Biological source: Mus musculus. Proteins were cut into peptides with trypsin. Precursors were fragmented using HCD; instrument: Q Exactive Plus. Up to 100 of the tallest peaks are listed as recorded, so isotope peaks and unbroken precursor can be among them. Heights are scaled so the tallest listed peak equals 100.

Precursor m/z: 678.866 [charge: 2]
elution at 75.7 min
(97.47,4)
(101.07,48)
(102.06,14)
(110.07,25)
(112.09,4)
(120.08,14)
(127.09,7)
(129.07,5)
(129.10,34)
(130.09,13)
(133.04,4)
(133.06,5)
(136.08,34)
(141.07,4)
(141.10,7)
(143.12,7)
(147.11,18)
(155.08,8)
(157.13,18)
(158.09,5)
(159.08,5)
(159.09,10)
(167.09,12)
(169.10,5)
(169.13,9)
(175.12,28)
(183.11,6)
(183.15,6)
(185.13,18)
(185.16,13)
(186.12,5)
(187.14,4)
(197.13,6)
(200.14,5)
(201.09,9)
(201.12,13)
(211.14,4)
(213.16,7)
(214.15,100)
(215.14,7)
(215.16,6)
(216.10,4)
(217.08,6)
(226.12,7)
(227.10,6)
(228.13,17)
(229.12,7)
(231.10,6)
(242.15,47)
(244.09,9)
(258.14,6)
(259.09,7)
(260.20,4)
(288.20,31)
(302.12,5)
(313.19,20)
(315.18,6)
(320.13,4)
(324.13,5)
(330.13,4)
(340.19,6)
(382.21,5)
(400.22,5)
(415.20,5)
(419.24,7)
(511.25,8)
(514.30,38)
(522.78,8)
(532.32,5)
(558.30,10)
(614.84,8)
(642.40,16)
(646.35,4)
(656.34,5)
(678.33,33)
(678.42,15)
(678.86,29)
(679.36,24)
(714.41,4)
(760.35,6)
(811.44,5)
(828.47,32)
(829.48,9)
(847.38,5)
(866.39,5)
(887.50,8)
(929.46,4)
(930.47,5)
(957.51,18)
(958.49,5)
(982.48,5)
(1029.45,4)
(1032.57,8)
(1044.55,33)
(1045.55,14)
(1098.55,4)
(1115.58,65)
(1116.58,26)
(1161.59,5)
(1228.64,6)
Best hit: [Carbamidomethyl]-ALASEWKPEIR
Estimated confidence: 85%
Mods: carbamidomethylation on the N-terminus
Molecular formula: C61H97N17O18
Calculated monoisotopic mass: 1355.7197 Da
Backbone bonds with an ion: 9 of 10
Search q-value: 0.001
Taxon: Mus musculus
Residues the ladder does not order: P8-E9
Fragment ions: 214.15 a_2, 1115.58 y_9, 101.07 a_1, 242.15 b_2, 514.30 y_4, 1044.55 y_8, 828.47 y_6, 288.20 y_2, 678.86 parent++, 175.12 y_1, 1116.58 y_9 iso1, 313.19 b_3, 957.51 y_7, 157.13 internal LA-CO, 185.13 internal LA, 642.40 y_5, 1045.55 y_8 iso1, 102.06 imm(E), 558.30 y_9++, 159.09 imm(W), 829.48 y_6 iso1, 522.78 y_8++, 614.84 y_10++, 511.25 b_5-H2O, 315.18 internal WK, 215.16 a_2 iso1, 227.10 internal PE, 340.19 internal PEI, 217.08 internal SE, 382.21 b_4-H2O, 400.22 b_4, 159.08 internal AS, 158.09 y_1-NH3, 129.07 b_1, 1098.55 y_9-NH3, 112.09 imm(R-NH3), 141.07 internal AS-H2O